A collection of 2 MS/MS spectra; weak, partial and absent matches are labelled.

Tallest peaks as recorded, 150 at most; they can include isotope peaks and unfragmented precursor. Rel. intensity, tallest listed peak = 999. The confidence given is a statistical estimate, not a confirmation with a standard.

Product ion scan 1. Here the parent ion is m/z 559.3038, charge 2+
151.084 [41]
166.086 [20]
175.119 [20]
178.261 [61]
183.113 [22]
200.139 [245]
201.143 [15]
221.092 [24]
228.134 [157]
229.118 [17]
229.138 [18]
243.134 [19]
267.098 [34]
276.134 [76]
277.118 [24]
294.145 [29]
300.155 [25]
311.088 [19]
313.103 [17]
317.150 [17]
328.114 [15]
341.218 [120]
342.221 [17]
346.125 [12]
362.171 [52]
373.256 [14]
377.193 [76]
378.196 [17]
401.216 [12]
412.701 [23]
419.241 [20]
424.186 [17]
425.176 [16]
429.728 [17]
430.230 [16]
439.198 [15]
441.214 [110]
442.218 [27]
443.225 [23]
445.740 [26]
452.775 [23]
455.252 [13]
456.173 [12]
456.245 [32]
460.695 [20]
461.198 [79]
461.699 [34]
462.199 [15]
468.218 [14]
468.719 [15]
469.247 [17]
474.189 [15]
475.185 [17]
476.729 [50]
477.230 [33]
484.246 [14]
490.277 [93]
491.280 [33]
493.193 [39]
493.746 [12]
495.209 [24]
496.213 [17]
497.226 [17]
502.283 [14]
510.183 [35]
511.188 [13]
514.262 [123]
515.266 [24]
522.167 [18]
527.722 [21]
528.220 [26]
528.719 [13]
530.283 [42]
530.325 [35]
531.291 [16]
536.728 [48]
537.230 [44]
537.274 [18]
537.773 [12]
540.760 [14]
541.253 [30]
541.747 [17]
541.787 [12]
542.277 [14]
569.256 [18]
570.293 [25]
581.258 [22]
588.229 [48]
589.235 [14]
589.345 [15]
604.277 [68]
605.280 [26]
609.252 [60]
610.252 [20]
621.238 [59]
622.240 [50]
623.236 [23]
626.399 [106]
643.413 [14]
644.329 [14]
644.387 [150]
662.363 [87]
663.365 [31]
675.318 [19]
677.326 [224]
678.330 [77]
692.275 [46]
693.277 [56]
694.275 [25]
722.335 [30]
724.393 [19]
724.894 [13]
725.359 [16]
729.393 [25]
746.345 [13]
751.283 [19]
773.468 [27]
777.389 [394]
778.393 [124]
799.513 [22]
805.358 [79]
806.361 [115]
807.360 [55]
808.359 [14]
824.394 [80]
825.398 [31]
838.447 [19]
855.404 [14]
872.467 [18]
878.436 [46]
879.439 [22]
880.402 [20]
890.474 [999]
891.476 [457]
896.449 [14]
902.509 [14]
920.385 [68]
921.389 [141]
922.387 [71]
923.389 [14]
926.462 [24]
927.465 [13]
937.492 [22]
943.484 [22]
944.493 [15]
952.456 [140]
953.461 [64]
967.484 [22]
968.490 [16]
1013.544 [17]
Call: NIIDNPYLR
ID confidence: high
Alternatives: none found
Interpreted peaks: 890.474: y7; 891.476: y7 M+1; 777.389: y6; 200.139: a2; 228.134: b2; 778.393: y6 M+1; 341.218: b3; 662.363: y5; 456.245: b4; 663.365: y5 M+1; 445.740: y7^2; 570.293: b5; 926.462: b8-NH3; 943.484: b8; 175.119: y1; 229.138: b2 M+1; 872.467: y7-H2O; 342.221: b3 M+1; 944.493: b8 M+1; 201.143: a2 M+1; 502.283: y8^2; 927.465: b8-NH3 M+1

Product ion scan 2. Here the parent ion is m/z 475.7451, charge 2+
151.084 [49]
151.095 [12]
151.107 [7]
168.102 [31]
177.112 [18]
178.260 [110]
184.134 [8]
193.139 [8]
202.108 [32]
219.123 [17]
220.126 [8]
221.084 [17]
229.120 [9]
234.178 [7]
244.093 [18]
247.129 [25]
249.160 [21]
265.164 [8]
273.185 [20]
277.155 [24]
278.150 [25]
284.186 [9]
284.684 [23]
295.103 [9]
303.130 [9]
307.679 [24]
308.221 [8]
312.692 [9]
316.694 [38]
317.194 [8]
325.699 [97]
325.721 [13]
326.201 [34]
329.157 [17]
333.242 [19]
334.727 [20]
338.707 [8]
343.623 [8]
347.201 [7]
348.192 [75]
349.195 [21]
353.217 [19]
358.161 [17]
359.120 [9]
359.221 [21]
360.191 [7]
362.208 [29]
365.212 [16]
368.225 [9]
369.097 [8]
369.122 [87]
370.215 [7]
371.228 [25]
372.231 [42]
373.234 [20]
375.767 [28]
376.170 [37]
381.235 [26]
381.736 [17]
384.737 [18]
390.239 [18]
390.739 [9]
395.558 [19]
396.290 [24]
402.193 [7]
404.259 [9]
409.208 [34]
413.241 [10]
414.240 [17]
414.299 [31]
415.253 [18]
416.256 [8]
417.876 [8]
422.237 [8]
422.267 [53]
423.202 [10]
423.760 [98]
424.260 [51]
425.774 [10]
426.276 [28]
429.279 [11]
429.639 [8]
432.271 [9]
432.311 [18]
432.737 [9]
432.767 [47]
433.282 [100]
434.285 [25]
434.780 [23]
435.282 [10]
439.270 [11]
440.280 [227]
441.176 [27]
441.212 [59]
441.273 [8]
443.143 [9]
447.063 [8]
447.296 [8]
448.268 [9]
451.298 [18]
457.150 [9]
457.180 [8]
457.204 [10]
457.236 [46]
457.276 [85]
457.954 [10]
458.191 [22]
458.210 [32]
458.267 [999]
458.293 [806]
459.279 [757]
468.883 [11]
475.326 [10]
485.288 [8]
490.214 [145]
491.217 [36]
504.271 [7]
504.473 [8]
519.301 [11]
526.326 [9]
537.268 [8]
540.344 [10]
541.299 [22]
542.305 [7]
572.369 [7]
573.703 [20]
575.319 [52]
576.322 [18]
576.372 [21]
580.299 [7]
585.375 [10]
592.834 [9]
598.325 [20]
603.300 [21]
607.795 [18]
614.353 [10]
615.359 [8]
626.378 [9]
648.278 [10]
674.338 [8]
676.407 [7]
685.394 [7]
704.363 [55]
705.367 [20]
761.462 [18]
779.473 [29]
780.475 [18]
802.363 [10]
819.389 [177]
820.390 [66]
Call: YIALNEDL
ID confidence: medium
Alternatives: YLALNEDL - very low
Interpreted peaks for the first candidate: 819.389: b7; 490.214: y4; 348.192: b3; 820.390: b7 M+1; 704.363: b6; 575.319: b5; 376.170: y3; 491.217: y4 M+1; 247.129: y2; 277.155: b2; 249.160: a2; 603.300: y5; 349.195: b3 M+1; 705.367: b6 M+1; 576.322: b5 M+1; 358.161: y3-H2O; 802.363: b7-NH3; 229.120: y2-H2O; 674.338: y6

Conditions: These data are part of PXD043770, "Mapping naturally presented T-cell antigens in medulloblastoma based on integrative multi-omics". Taxon: Homo sapiens. Sample details: material: brain tumor tissue; clinical group: medulloblastoma; extract: HLA class I immunoprecipitation (W6/32). Note that the peptides were measured with no protease digestion. Fragmentation was carried out by CID, with Orbitrap Fusion Lumos as the instrument.